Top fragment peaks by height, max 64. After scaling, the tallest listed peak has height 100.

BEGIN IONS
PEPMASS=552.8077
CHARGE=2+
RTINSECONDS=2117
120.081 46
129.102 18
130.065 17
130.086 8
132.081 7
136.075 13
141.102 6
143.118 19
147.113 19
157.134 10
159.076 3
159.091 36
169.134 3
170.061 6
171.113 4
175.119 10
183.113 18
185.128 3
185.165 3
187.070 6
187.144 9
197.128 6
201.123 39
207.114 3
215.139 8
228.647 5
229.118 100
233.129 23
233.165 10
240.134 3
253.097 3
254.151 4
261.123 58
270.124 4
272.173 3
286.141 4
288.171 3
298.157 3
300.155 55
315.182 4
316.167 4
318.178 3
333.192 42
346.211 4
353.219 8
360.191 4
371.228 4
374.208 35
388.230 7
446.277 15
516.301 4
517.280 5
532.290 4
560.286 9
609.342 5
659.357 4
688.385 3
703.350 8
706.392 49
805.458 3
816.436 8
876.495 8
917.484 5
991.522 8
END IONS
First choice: LDAVPYIWK
Confidence: 0.99
Monoisotopic mass: 1103.6015 Da
Mass error: -0.6 ppm
Neutral mass: 1103.601 Da
Order not shown by the fragments: none
Assignments: 147.11 [y1], 333.19 [y2], 446.28 [y3], 609.34 [y4], 706.39 [y5], 805.46 [y6], 876.50 [y7], 991.52 [y8], 229.12 [b2], 300.16 [b3], 129.10 [y1-H2O], 130.09 [y1-NH3], 315.18 [y2-H2O], 316.17 [y2-NH3], 201.12 [a2], 143.12 [internal AV-CO], 159.08 [internal DA-CO], 169.13 [internal VP-CO], 171.11 [internal AV], 187.07 [internal DA], 197.13 [internal VP], 233.13 [internal PY-CO], 261.12 [internal PY], 286.14 [internal DAV], 360.19 [internal VPY], 374.21 [internal PYI], 560.29 [internal PYIW], 136.08 [Imm-Y], 159.09 [Imm-W]

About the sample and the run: Digestion protease: trypsin. Fragment spectra were generated by HCD and measured on Q Exactive HF.